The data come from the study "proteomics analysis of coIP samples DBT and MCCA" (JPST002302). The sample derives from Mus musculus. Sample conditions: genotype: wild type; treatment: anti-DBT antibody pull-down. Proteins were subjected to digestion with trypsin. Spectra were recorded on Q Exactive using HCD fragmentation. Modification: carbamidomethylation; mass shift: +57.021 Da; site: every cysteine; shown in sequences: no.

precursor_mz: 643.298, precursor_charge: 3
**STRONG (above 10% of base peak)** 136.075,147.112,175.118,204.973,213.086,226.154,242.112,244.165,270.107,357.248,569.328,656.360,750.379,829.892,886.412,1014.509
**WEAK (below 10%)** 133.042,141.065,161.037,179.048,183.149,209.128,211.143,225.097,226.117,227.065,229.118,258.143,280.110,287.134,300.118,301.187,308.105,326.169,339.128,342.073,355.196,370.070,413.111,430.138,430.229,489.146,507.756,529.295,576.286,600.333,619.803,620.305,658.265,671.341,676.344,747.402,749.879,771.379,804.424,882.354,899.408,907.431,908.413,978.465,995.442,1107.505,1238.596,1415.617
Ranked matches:
1. (+26)-NECFLSHKDDSPDLPK - 0.85
Theoretical neutral mass: 1926.8782 Da; Matched intensity: 68%; From protein: Albumin (ALB, P02769); Species: Bos taurus; Order not shown by the fragments: P12-D13
Peak labels:
m/z 147.112: y1
m/z 244.165: y2
m/z 357.248: y3
m/z 569.328: y5
m/z 656.360: y6
m/z 771.379: y7
m/z 886.412: y8
m/z 1014.509: y9
m/z 507.756: y9++
m/z 576.286: y10++
m/z 1238.596: y11
m/z 619.803: y11++
m/z 676.344: y12++
m/z 749.879: y13++
m/z 829.892: y14++
m/z 141.065: b1
m/z 270.107: b2
m/z 430.138: b3
m/z 226.154: y2-H2O
m/z 413.111: b3-NH3
m/z 242.112: a2
m/z 183.149: int LP-CO
m/z 211.143: int LP
m/z 213.086: int PD
m/z 225.097: int SH
m/z 229.118: int DL
m/z 280.110: int CF-CO
m/z 300.118: int DSP
m/z 308.105: int CF
m/z 326.169: int PDL
m/z 133.042: C(cam) immonium
m/z 620.305: y11++ isotope
m/z 750.379: y13++ isotope